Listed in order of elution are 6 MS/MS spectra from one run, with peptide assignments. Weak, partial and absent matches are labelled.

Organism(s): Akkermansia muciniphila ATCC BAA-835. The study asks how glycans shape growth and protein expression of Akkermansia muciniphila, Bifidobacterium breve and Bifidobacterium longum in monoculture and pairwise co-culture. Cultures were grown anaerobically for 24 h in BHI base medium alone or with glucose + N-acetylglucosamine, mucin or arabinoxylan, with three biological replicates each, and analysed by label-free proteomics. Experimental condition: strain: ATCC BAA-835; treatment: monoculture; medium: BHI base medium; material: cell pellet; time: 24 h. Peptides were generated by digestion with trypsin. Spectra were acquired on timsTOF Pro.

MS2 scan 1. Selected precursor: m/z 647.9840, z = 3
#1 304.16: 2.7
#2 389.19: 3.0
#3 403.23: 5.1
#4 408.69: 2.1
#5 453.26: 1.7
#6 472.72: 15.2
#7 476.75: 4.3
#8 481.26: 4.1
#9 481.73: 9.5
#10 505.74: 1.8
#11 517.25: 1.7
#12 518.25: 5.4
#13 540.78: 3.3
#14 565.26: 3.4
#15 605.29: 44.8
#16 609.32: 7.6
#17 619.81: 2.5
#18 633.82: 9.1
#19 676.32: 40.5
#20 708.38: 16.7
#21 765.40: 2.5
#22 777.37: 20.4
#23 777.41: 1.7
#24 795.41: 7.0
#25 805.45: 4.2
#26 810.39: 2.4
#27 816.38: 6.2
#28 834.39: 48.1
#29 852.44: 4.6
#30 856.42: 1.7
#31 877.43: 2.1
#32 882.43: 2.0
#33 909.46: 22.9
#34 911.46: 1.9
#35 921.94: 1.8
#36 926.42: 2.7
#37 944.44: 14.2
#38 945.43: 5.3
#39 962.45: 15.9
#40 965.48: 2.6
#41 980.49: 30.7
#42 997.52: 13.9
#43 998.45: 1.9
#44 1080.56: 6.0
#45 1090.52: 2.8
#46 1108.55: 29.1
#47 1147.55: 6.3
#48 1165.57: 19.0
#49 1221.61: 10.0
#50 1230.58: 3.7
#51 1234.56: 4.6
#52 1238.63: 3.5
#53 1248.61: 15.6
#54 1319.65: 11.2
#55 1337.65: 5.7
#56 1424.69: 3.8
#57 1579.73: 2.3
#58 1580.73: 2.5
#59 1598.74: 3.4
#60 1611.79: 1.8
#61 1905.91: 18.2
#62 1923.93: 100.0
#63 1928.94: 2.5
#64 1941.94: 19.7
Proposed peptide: VMIHQVSGGAQGTASDVER (confidence 0.99)
Formula: C79H132N26O29S; Precursor neutral mass: 1940.930 Da
Fragment matches:
#1 304.16: 2.7 y2
#2 389.19: 3.0 y7++
#3 403.23: 5.1 y3
#4 408.69: 2.1 y8-H2O++
#5 453.26: 1.7 a4
#6 472.72: 15.2 y9-H2O++
#7 476.75: 4.3 ?
#8 481.26: 4.1 b4
#9 481.73: 9.5 y9++
#10 505.74: 1.8 ?
#11 517.25: 1.7 y10++
#12 518.25: 5.4 y4
#13 540.78: 3.3 ?
#14 565.26: 3.4 y12-H2O++
#15 605.29: 44.8 y5
#16 609.32: 7.6 b5
#17 619.81: 2.5 ?
#18 633.82: 9.1 b13++
#19 676.32: 40.5 y6
#20 708.38: 16.7 b6
#21 765.40: 2.5 ?
#22 777.37: 20.4 y7
#23 777.41: 1.7 b7-H2O
#24 795.41: 7.0 b7
#25 805.45: 4.2 ?
#26 810.39: 2.4 ?
#27 816.38: 6.2 y8-H2O
#28 834.39: 48.1 y8
#29 852.44: 4.6 b8
#30 856.42: 1.7 y17++
#31 877.43: 2.1 ?
#32 882.43: 2.0 ?
#33 909.46: 22.9 b9
#34 911.46: 1.9 ?
#35 921.94: 1.8 y18++
#36 926.42: 2.7 ?
#37 944.44: 14.2 y9-H2O
#38 945.43: 5.3 y9-NH3
#39 962.45: 15.9 y9
#40 965.48: 2.6 ?
#41 980.49: 30.7 b10
#42 997.52: 13.9 ?
#43 998.45: 1.9 ?
#44 1080.56: 6.0 a11
#45 1090.52: 2.8 y11
#46 1108.55: 29.1 b11
#47 1147.55: 6.3 ?
#48 1165.57: 19.0 b12
#49 1221.61: 10.0 ?
#50 1230.58: 3.7 ?
#51 1234.56: 4.6 y13
#52 1238.63: 3.5 ?
#53 1248.61: 15.6 b13-H2O
#54 1319.65: 11.2 b14-H2O
#55 1337.65: 5.7 b14
#56 1424.69: 3.8 b15
#57 1579.73: 2.3 ?
#58 1580.73: 2.5 y16-H2O
#59 1598.74: 3.4 y16
#60 1611.79: 1.8 ?
#61 1905.91: 18.2 ?
#62 1923.93: 100.0 ?
#63 1928.94: 2.5 ?
#64 1941.94: 19.7 precursor

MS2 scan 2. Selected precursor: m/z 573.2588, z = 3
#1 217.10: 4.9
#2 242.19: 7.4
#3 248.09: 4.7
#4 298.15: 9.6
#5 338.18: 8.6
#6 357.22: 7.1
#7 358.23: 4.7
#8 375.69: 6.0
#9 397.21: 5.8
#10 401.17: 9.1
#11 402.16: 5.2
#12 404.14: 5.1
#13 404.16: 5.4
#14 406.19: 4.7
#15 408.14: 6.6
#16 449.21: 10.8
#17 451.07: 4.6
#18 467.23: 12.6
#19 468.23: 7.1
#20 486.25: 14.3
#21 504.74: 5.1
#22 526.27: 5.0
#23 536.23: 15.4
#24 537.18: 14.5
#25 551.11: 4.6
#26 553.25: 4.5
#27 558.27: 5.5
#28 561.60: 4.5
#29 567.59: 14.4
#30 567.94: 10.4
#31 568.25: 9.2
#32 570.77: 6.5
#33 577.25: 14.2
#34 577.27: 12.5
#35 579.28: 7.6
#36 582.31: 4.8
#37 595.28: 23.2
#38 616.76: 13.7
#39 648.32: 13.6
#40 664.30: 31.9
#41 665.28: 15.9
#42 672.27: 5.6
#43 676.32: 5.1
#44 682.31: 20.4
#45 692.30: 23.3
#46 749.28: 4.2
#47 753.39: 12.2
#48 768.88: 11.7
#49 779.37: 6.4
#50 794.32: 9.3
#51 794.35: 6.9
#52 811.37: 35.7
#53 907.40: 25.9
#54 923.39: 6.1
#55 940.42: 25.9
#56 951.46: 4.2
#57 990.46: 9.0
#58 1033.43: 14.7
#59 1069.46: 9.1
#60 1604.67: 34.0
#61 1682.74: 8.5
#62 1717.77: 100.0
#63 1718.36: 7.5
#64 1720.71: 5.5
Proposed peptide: unassigned
Precursor neutral mass: 1716.755 Da

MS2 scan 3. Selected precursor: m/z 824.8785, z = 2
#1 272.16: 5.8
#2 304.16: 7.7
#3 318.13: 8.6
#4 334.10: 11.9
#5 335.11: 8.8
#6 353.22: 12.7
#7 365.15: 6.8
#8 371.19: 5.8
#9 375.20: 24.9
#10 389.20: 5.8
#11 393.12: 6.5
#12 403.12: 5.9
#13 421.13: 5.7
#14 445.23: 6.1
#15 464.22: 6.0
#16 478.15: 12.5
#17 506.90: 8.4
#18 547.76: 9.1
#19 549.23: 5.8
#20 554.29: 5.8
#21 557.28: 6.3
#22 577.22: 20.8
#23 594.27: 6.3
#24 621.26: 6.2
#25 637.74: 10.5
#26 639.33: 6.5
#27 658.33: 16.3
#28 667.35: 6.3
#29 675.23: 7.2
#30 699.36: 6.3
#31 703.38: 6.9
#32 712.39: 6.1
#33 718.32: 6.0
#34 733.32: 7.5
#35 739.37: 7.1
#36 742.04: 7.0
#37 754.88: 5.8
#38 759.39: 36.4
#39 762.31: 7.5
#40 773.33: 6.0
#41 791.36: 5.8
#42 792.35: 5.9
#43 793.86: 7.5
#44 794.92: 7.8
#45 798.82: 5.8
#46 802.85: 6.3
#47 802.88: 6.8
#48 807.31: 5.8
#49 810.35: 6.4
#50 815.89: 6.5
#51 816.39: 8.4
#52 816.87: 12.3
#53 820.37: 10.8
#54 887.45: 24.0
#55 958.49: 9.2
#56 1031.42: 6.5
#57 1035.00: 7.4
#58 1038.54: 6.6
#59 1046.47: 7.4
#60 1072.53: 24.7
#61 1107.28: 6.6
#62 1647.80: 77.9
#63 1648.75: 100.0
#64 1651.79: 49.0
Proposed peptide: DW(diox)SGVNAQGVEVAER (confidence 0.90)
Formula: C68H105N21O27; Precursor neutral mass: 1647.742 Da
Fragment matches:
#1 272.16: 5.8 ?
#2 304.16: 7.7 y2
#3 318.13: 8.6 ?
#4 334.10: 11.9 b2
#5 335.11: 8.8 ?
#6 353.22: 12.7 ?
#7 365.15: 6.8 ?
#8 371.19: 5.8 y7-H2O++
#9 375.20: 24.9 y3
#10 389.20: 5.8 ?
#11 393.12: 6.5 ?
#12 403.12: 5.9 b3-H2O
#13 421.13: 5.7 b3
#14 445.23: 6.1 ?
#15 464.22: 6.0 ?
#16 478.15: 12.5 b4
#17 506.90: 8.4 ?
#18 547.76: 9.1 ?
#19 549.23: 5.8 ?
#20 554.29: 5.8 ?
#21 557.28: 6.3 ?
#22 577.22: 20.8 b5
#23 594.27: 6.3 ?
#24 621.26: 6.2 ?
#25 637.74: 10.5 ?
#26 639.33: 6.5 ?
#27 658.33: 16.3 y13++
#28 667.35: 6.3 ?
#29 675.23: 7.2 ?
#30 699.36: 6.3 ?
#31 703.38: 6.9 ?
#32 712.39: 6.1 ?
#33 718.32: 6.0 ?
#34 733.32: 7.5 ?
#35 739.37: 7.1 ?
#36 742.04: 7.0 ?
#37 754.88: 5.8 ?
#38 759.39: 36.4 y7
#39 762.31: 7.5 b7
#40 773.33: 6.0 ?
#41 791.36: 5.8 ?
#42 792.35: 5.9 ?
#43 793.86: 7.5 ?
#44 794.92: 7.8 ?
#45 798.82: 5.8 ?
#46 802.85: 6.3 ?
#47 802.88: 6.8 ?
#48 807.31: 5.8 ?
#49 810.35: 6.4 ?
#50 815.89: 6.5 ?
#51 816.39: 8.4 ?
#52 816.87: 12.3 ?
#53 820.37: 10.8 ?
#54 887.45: 24.0 y8
#55 958.49: 9.2 y9
#56 1031.42: 6.5 ?
#57 1035.00: 7.4 ?
#58 1038.54: 6.6 ?
#59 1046.47: 7.4 b10
#60 1072.53: 24.7 y10
#61 1107.28: 6.6 ?
#62 1647.80: 77.9 ?
#63 1648.75: 100.0 precursor
#64 1651.79: 49.0 ?

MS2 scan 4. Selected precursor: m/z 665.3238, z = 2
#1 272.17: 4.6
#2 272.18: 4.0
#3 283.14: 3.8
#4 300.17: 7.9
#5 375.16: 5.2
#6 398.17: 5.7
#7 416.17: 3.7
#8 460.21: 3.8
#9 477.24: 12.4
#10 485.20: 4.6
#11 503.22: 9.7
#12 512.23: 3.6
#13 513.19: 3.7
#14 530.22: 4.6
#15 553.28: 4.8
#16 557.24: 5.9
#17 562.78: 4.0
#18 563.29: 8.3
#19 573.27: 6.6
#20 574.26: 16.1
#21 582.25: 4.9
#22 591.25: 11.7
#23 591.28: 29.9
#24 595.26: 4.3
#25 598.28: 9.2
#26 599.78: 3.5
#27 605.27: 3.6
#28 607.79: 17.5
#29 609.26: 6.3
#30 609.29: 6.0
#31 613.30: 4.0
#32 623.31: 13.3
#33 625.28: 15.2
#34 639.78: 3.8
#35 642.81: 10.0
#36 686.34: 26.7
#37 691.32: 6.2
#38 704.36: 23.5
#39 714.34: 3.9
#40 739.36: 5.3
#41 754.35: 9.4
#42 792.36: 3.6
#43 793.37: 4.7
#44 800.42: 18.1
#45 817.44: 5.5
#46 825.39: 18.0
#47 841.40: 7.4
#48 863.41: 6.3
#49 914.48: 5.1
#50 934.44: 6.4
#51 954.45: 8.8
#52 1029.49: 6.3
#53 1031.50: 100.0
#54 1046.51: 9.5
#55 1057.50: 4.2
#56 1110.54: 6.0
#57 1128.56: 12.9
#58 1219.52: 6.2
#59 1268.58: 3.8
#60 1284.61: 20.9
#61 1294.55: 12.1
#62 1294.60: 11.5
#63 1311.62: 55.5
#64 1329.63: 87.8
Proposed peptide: NSVDN(-nh3)LLNSTNR (confidence 0.40); something else (confidence 0.60)
Precursor neutral mass: 1328.633 Da
Fragment matches:
#1 272.17: 4.6 ?
#2 272.18: 4.0 ?
#3 283.14: 3.8 b3-H2O
#4 300.17: 7.9 ?
#5 375.16: 5.2 ?
#6 398.17: 5.7 b4-H2O
#7 416.17: 3.7 b4
#8 460.21: 3.8 y4-NH3
#9 477.24: 12.4 y4
#10 485.20: 4.6 a5
#11 503.22: 9.7 ?
#12 512.23: 3.6 ?
#13 513.19: 3.7 b5
#14 530.22: 4.6 ?
#15 553.28: 4.8 ?
#16 557.24: 5.9 ?
#17 562.78: 4.0 ?
#18 563.29: 8.3 ?
#19 573.27: 6.6 y5-H2O
#20 574.26: 16.1 y5-NH3
#21 582.25: 4.9 ?
#22 591.25: 11.7 ?
#23 591.28: 29.9 y5
#24 595.26: 4.3 ?
#25 598.28: 9.2 ?
#26 599.78: 3.5 y11-NH3++
#27 605.27: 3.6 ?
#28 607.79: 17.5 ?
#29 609.26: 6.3 b6-NH3
#30 609.29: 6.0 ?
#31 613.30: 4.0 ?
#32 623.31: 13.3 ?
#33 625.28: 15.2 ?
#34 639.78: 3.8 ?
#35 642.81: 10.0 ?
#36 686.34: 26.7 ?
#37 691.32: 6.2 ?
#38 704.36: 23.5 y6
#39 714.34: 3.9 ?
#40 739.36: 5.3 b7
#41 754.35: 9.4 ?
#42 792.36: 3.6 ?
#43 793.37: 4.7 ?
#44 800.42: 18.1 y7-NH3
#45 817.44: 5.5 y7
#46 825.39: 18.0 ?
#47 841.40: 7.4 ?
#48 863.41: 6.3 ?
#49 914.48: 5.1 y8
#50 934.44: 6.4 ?
#51 954.45: 8.8 ?
#52 1029.49: 6.3 y9
#53 1031.50: 100.0 ?
#54 1046.51: 9.5 ?
#55 1057.50: 4.2 ?
#56 1110.54: 6.0 y10-H2O
#57 1128.56: 12.9 y10
#58 1219.52: 6.2 ?
#59 1268.58: 3.8 ?
#60 1284.61: 20.9 ?
#61 1294.55: 12.1 ?
#62 1294.60: 11.5 ?
#63 1311.62: 55.5 ?
#64 1329.63: 87.8 precursor

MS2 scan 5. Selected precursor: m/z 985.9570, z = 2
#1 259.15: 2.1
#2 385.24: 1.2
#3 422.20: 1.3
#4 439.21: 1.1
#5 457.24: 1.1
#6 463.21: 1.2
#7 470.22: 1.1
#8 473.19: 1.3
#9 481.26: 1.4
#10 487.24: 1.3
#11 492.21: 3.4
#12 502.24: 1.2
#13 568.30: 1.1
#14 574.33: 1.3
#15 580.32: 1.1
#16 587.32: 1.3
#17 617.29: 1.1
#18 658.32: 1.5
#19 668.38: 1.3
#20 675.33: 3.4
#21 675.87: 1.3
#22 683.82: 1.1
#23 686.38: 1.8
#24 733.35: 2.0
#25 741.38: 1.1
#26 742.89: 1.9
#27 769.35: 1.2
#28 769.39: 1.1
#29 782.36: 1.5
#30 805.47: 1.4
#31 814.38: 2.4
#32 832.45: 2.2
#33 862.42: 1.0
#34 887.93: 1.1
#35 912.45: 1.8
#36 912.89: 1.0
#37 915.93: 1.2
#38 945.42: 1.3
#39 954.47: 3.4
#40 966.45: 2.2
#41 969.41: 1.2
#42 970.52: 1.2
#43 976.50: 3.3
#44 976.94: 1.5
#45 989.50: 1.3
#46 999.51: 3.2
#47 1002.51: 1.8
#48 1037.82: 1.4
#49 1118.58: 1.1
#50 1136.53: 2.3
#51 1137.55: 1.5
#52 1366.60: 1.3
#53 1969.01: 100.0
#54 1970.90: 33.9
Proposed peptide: AASDFLAQGGSLGYMHAM(ox)K (confidence 0.80); something else (confidence 0.20)
Precursor neutral mass: 1969.899 Da
Fragment matches:
#1 259.15: 2.1 ?
#2 385.24: 1.2 ?
#3 422.20: 1.3 ?
#4 439.21: 1.1 ?
#5 457.24: 1.1 ?
#6 463.21: 1.2 ?
#7 470.22: 1.1 ?
#8 473.19: 1.3 ?
#9 481.26: 1.4 ?
#10 487.24: 1.3 ?
#11 492.21: 3.4 b5
#12 502.24: 1.2 y4
#13 568.30: 1.1 ?
#14 574.33: 1.3 ?
#15 580.32: 1.1 ?
#16 587.32: 1.3 ?
#17 617.29: 1.1 ?
#18 658.32: 1.5 b7-H2O
#19 668.38: 1.3 ?
#20 675.33: 3.4 ?
#21 675.87: 1.3 ?
#22 683.82: 1.1 y13++
#23 686.38: 1.8 ?
#24 733.35: 2.0 ?
#25 741.38: 1.1 ?
#26 742.89: 1.9 ?
#27 769.35: 1.2 ?
#28 769.39: 1.1 ?
#29 782.36: 1.5 ?
#30 805.47: 1.4 ?
#31 814.38: 2.4 ?
#32 832.45: 2.2 ?
#33 862.42: 1.0 ?
#34 887.93: 1.1 ?
#35 912.45: 1.8 ?
#36 912.89: 1.0 ?
#37 915.93: 1.2 ?
#38 945.42: 1.3 ?
#39 954.47: 3.4 ?
#40 966.45: 2.2 y8
#41 969.41: 1.2 ?
#42 970.52: 1.2 ?
#43 976.50: 3.3 ?
#44 976.94: 1.5 ?
#45 989.50: 1.3 ?
#46 999.51: 3.2 ?
#47 1002.51: 1.8 ?
#48 1037.82: 1.4 ?
#49 1118.58: 1.1 ?
#50 1136.53: 2.3 ?
#51 1137.55: 1.5 ?
#52 1366.60: 1.3 ?
#53 1969.01: 100.0 ?
#54 1970.90: 33.9 precursor

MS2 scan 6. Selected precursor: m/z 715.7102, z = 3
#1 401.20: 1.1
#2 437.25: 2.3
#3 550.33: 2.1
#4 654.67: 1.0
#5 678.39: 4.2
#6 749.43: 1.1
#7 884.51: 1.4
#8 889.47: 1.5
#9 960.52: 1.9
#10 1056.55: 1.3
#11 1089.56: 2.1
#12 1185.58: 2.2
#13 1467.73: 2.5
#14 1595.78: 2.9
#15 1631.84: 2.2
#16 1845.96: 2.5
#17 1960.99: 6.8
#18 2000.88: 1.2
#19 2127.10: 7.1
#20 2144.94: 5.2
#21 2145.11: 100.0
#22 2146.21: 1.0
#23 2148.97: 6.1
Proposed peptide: unassigned
Precursor neutral mass: 2144.109 Da